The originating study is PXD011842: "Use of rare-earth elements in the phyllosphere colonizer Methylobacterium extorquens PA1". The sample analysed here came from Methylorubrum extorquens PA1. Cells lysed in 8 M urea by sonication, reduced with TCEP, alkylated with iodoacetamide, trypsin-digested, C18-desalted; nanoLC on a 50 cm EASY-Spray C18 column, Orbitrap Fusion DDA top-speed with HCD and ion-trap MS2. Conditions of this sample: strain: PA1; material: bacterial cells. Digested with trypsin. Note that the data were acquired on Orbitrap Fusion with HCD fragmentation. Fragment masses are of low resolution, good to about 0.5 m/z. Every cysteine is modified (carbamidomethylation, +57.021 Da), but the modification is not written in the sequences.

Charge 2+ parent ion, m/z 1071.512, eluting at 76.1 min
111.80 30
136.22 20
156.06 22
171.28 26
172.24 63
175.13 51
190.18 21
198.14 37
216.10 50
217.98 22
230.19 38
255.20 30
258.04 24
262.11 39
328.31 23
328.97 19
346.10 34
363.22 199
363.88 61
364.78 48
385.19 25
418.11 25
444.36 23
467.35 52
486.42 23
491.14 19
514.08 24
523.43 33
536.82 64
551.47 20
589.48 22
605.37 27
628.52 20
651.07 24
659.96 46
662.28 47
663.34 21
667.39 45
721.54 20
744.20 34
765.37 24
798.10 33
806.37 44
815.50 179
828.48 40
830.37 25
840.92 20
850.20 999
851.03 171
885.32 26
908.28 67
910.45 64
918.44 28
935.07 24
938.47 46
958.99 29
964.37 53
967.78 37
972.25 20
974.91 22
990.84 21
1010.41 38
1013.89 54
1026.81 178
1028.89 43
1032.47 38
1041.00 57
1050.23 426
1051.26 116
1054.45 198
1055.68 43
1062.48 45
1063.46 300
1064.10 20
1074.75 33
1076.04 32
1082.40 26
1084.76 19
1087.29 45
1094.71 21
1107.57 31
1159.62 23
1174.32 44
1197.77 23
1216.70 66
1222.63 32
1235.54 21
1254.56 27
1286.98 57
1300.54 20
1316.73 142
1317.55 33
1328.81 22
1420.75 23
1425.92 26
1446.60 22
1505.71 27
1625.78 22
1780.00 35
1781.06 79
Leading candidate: TNLDSMFTCTRPLIEGMR
Certainty: near certain, 99%
Chemical formula: C89H148N26O29S3; Theoretical neutral mass: 2141.0068 Da; Explained intensity: 40%; Bonds covered: 10 of 17; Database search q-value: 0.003; Precursor neutral mass: 2141.009 Da
Peaks accounted for: 175.13 = y1, 198.14 = b2-H2O, 216.10 = b2, 346.10 = y3-NH3, 363.22 = y3, 444.36 = b4, 536.82 = y9^2, 605.37 = y5, 662.28 = b6, 663.34 = b6 13C, 667.39 = y11^2, 815.50 = y7, 850.20 = y14^2, 910.45 = b8, 1063.46 = precursor-NH3^2, 1316.73 = y11-NH3, 1317.55 = y11-NH3 13C, 1780.00 = b15